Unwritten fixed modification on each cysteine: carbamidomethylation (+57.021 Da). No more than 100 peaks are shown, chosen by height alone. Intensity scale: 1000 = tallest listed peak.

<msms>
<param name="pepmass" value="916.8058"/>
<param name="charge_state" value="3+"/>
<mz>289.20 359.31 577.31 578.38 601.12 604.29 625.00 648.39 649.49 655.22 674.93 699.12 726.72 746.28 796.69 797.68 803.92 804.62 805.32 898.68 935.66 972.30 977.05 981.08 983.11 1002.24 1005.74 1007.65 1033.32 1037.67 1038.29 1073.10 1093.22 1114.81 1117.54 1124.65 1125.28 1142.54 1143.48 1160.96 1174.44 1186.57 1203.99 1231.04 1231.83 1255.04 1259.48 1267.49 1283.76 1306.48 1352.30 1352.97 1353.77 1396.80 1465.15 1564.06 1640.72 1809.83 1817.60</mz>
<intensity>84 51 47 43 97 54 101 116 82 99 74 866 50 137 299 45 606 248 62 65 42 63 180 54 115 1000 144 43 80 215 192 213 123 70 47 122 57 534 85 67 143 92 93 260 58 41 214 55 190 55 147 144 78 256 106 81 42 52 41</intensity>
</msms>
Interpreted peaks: y(3) (289.20), y(8) (796.69), y(12) (1186.57), y(14) (1396.80), y(14)++ (699.12), y(16)++ (803.92), y(20)++ (1002.24), y(21)++ (1037.67), y(22)++ (1073.10), b(5) (604.29), b(7) (746.28), b(9) (972.30), b(11) (1142.54), b(22)++ (1117.54), b(23)++ (1174.44), b(24)++ (1231.04), b(25)++ (1259.48), b(6)-H3PO4 (577.31), b(7)-H3PO4 (648.39), b(11)-H2O (1124.65), b(23)-H3PO4++ (1125.28), y(8) isotope (797.68), b(11) isotope (1143.48)
Candidate: S[Phospho]PEPLAAPEGLPLPLGM[Oxidation]ADPALLLGGR, 90%
PTMs: phosphorylation on S1 and oxidation on M17 | Chemical formula: C120H199N30O39PS | Theoretical neutral mass: 2747.3969 Da | Explained intensity: 63% | Bond coverage: 12 of 26 | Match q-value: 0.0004 | Stretches of unproven order: S1-L5, P8-E9, G10-L11, P12-L13, P14-L15, G16-D19, P20-L22, G26-R27

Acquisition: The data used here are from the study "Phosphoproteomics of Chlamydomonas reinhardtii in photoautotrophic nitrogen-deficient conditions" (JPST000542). Experimental condition: organism: Chlamydomonas reinhardtii; material: cells; medium: photoautotrophic, nitrogen-deficient, air with 5% CO2. Digestion: trypsin. Mass spectrometer used: LTQ Orbitrap. Fragments were measured at unit resolution, so match them within 0.5 m/z.